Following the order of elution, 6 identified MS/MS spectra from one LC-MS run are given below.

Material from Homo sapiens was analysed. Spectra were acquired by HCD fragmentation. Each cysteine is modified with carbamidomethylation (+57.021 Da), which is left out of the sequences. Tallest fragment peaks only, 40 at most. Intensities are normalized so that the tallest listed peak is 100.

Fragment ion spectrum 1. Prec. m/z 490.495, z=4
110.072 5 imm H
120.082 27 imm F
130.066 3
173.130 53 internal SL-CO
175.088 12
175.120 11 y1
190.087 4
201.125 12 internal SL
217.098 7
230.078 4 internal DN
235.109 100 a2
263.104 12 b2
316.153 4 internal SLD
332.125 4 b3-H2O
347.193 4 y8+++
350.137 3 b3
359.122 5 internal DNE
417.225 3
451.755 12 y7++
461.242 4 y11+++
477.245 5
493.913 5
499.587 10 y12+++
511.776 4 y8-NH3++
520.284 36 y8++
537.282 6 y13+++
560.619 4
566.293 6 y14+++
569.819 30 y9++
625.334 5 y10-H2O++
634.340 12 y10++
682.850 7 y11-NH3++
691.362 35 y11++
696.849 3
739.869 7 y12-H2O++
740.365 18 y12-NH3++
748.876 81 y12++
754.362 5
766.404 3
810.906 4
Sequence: DFSLDNEVHSSFIHRR (0.99)
Precursor neutral mass: 1957.951 Da

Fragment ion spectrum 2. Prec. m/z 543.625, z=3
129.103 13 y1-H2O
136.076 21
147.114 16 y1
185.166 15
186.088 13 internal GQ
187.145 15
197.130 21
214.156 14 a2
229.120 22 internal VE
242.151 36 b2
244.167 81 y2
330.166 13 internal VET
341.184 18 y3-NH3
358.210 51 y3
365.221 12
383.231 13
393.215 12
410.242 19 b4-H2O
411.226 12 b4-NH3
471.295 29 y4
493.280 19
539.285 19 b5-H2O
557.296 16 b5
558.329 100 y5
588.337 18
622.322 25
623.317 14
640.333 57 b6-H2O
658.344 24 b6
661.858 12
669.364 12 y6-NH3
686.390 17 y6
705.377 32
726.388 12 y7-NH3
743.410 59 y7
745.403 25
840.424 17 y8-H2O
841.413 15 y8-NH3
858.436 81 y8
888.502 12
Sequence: QLSVETLDGQSINPK (0.99)
Precursor neutral mass: 1627.853 Da

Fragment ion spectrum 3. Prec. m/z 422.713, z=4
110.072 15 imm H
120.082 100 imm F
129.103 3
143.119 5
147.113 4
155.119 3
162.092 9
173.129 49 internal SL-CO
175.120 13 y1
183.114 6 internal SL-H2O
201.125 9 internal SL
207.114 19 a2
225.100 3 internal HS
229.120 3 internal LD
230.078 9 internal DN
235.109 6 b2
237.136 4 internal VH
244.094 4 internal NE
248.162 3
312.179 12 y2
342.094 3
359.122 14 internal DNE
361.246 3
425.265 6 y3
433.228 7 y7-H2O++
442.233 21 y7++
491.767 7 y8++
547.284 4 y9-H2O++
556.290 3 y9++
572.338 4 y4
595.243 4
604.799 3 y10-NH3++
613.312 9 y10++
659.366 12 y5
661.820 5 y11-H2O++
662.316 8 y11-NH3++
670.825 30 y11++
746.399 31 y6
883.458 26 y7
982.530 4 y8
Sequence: FSLDNEVHSSFIHR (0.99)
Precursor neutral mass: 1686.823 Da

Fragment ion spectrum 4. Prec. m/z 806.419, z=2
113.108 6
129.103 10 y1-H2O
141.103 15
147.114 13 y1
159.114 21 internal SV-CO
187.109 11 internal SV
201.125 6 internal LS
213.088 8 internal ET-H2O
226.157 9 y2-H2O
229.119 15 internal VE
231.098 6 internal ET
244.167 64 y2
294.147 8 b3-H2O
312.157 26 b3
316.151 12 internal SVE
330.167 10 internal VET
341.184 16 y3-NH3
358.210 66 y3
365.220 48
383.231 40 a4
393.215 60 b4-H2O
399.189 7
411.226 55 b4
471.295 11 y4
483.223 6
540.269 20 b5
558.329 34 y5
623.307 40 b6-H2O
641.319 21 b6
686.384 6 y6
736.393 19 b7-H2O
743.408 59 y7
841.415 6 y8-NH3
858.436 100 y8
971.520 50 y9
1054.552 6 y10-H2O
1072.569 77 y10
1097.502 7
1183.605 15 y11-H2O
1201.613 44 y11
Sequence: [Gln->pyro-Glu]-QLSVETLDGQSINPK (0.99)
Precursor neutral mass: 1610.823 Da

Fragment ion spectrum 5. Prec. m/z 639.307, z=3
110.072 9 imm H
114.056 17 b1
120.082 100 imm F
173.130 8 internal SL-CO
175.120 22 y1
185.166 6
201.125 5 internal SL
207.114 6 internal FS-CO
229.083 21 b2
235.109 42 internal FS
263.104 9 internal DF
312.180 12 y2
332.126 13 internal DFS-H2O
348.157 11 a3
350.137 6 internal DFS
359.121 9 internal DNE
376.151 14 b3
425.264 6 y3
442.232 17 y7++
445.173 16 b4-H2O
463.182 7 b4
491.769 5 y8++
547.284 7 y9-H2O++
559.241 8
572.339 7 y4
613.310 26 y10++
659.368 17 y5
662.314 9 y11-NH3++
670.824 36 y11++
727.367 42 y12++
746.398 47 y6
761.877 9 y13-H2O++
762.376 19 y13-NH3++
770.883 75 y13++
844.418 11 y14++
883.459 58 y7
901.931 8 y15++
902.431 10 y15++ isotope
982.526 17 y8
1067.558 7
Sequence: [Acetyl]-ADFSLDNEVHSSFIHR (0.99)
Precursor neutral mass: 1914.899 Da

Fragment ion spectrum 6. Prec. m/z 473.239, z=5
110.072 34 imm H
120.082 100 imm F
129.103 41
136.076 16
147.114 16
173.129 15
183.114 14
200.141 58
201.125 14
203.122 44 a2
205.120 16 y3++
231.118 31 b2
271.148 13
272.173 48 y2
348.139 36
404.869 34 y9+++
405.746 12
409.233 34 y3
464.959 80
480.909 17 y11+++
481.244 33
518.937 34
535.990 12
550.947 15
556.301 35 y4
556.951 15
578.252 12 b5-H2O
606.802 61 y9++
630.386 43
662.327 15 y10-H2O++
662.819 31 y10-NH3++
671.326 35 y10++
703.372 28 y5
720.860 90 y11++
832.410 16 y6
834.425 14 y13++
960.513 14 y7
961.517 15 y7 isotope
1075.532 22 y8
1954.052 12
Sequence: MVMSFVNLVEHDKEFFHPR (0.99)
Precursor neutral mass: 2361.159 Da